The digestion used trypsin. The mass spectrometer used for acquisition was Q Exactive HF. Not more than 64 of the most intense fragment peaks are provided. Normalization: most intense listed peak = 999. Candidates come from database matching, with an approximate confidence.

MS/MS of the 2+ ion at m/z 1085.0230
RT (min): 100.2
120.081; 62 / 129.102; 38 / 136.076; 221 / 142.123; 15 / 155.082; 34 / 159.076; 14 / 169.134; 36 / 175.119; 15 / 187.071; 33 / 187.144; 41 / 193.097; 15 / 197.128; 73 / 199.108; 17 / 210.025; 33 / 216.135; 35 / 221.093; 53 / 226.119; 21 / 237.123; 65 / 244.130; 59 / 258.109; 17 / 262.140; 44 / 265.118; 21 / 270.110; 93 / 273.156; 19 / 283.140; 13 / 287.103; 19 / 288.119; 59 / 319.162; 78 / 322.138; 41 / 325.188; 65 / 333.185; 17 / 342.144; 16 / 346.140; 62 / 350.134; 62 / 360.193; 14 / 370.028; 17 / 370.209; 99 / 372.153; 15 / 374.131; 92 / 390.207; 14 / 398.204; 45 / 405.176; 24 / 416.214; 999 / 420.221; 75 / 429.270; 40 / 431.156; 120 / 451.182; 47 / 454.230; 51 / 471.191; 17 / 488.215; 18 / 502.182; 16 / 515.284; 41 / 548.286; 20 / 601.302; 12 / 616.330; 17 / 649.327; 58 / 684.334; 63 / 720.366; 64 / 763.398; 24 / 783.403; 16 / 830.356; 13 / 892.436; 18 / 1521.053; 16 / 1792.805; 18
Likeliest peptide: ITYGETGGSSPVQEFTVPGSK(fo) (very low) / ITYGETGGSSPVQEFTVPGS(fo)K (very low)
Peak annotations (first sequence): Imm-F = 120.081, Imm-Y = 136.076, internal PG = 155.082, internal TG = 159.076, internal GE = 187.071, a2+ = 187.144, internal YG-CO = 193.097, b2-H2O+ = 197.128, internal YG = 221.093, internal TY-CO = 237.123, y2-H2O+ = 244.130, internal QE = 258.109, y2+ = 262.140, internal TY = 265.118, internal GET-H2O = 270.110, internal GET = 288.119, y3+ = 319.162, internal TYG = 322.138, internal PVQ = 325.188, internal YGE = 350.134, b3-H2O+ = 360.193, y4-H2O+ = 398.204, internal QEF = 405.176, y4+ = 416.214, internal TYGE = 451.182, internal PVQE = 454.230, y5+ = 515.284, internal PVQEF = 601.302, y6+ = 616.330, y7+ = 763.398, y8+ = 892.436